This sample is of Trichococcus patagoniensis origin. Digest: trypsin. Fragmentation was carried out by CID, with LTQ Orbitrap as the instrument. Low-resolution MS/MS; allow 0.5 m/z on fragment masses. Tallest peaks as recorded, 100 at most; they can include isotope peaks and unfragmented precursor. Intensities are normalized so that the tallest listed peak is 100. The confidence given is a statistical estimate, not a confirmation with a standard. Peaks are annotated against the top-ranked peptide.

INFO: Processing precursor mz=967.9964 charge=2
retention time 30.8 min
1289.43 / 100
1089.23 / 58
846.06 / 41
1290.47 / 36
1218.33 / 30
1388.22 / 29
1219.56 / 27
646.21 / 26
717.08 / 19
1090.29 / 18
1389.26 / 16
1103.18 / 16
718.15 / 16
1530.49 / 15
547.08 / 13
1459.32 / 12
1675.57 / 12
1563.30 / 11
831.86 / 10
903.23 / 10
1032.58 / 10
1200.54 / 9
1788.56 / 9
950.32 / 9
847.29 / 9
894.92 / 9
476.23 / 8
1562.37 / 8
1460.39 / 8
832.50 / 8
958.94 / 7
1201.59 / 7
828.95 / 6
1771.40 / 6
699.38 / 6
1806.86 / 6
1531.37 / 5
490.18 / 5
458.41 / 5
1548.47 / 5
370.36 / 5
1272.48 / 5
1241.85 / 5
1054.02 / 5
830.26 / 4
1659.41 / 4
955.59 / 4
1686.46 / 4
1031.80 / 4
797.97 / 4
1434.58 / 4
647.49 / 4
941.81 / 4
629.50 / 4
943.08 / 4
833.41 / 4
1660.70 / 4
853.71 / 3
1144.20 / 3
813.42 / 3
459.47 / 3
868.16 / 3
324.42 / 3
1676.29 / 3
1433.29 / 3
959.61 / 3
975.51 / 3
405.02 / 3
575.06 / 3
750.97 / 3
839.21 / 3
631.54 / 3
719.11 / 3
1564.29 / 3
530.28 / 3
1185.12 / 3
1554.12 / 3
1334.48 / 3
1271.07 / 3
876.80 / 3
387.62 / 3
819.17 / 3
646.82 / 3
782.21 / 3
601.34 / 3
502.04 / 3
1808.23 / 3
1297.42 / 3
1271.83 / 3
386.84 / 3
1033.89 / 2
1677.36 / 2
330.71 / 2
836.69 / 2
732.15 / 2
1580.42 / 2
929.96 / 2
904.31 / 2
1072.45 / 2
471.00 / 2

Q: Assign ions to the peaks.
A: 502.04 is y4; 1089.23 is y10; 1218.33 is y11 +E; 1289.43 is y12 +A; 1388.22 is y13 +V; 1459.32 is y14 +A; 1530.49 is y15 +A; 1659.41 is y16 +E; 405.02 is b3 +KFE; 476.23 is b4 +A; 547.08 is b5 +A; 646.21 is b6 +V; 717.08 is b7 +A; 846.06 is b8 +E; 903.23 is b9 +G; 1103.18 is b11 +AE; 1433.29 is b14 +NSE; 1562.37 is b15 +E; 1675.57 is b16 +L; 1788.56 is b17 +L; 386.84 is b3-H2O; 894.92 is b17++ or y17-H2O++; 904.31 is b9 13C; 1090.29 is y10 13C; 1290.47 is y12 13C; 1389.26 is y13 13C; 1460.39 is y14 13C; 1531.37 is y15 13C

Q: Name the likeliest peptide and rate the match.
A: KFEAAVAEGAENSEELLK (confident, 99%)